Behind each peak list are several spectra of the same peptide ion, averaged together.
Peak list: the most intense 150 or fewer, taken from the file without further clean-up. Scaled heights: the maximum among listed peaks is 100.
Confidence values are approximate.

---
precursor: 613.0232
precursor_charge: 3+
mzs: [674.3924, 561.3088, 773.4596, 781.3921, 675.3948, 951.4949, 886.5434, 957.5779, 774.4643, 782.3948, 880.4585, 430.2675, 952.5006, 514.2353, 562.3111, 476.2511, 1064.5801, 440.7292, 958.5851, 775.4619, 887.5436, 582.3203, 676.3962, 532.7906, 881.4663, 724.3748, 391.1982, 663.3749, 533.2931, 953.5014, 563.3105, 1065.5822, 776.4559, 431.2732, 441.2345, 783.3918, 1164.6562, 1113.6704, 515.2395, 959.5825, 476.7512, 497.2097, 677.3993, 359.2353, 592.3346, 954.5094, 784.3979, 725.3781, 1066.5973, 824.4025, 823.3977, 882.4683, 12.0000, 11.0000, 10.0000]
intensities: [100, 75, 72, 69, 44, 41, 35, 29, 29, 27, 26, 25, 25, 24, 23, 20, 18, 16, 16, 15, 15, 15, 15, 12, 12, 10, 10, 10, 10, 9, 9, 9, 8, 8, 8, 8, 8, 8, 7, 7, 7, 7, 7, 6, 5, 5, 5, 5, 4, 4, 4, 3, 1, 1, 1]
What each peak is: y3 359.24; b8++ 391.20; y4 430.27; y4 isotope 431.27; b9++ 440.73; b9++ isotope 441.23; b10++ 476.25; b10++ isotope 476.75; b5-NH3 497.21; b5 514.24; b5 isotope 515.24; b11++ 532.79; b11++ isotope 533.29; y5 561.31; y5 isotope 562.31; y5 2nd isotope 563.31; b12++ 582.32; y6 674.39; y6 isotope 675.39; y6 2nd isotope 676.40; y6 3rd isotope 677.40; b7 724.37; b7 isotope 725.38; y7 773.46; y7 isotope 774.46; y7 2nd isotope 775.46; y7 3rd isotope 776.46; b8 781.39; b8 isotope 782.39; b8 2nd isotope 783.39; b8 3rd isotope 784.40; b9 880.46; b9 isotope 881.47; b9 2nd isotope 882.47; y8 886.54; y8 isotope 887.54; b10 951.49; b10 isotope 952.50; b10 2nd isotope 953.50; b10 3rd isotope 954.51; y9 957.58; y9 isotope 958.59; y9 2nd isotope 959.58; b11 1064.58; b11 isotope 1065.58; b11 2nd isotope 1066.60; y11 1113.67
Peptide: KC[Carbamidomethyl]PGAPLGVALVLMALAR - 0.99
Mods: carbamidomethylation on C2; Elemental formula: C82H145N23O20S2; Intensity explained: 97%

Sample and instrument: Material from Zea mays was analysed. Peptides were fragmented with CID.